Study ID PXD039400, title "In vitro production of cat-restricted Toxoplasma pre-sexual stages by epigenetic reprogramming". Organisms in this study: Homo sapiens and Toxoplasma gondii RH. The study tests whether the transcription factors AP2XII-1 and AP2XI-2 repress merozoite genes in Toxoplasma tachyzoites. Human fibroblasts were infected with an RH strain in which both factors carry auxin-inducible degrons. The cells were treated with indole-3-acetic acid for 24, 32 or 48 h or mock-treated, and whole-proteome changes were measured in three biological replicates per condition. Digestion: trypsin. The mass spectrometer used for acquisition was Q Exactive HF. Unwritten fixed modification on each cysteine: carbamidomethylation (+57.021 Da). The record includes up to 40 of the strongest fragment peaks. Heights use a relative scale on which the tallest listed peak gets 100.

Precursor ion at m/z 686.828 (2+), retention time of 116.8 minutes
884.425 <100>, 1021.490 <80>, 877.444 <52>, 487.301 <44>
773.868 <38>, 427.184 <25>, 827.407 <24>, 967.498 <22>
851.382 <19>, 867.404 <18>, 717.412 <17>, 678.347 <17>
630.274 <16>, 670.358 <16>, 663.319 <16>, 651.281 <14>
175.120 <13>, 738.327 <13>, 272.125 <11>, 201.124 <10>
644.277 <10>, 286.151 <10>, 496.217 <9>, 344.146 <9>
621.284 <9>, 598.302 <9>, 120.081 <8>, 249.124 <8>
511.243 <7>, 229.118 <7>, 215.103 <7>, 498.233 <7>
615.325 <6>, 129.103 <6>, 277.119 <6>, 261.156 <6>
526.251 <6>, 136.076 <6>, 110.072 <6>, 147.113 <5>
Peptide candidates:
1. [Gln->pyro-Glu]-QGNNVCGVLCIR - 90%
Modified residues: cyclisation to pyroglutamate on the N-terminus; Chemical formula: C55H93N19O18S2; Theoretical neutral mass: 1371.6387 Da; Explained intensity: 13%; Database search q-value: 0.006; Neutral mass: 1371.641 Da; Stretches of unproven order: Q1-V5, G7-I11
Fragment annotation: y1 = 175.12, y6 = 717.41, y7 = 877.44, b5 = 496.22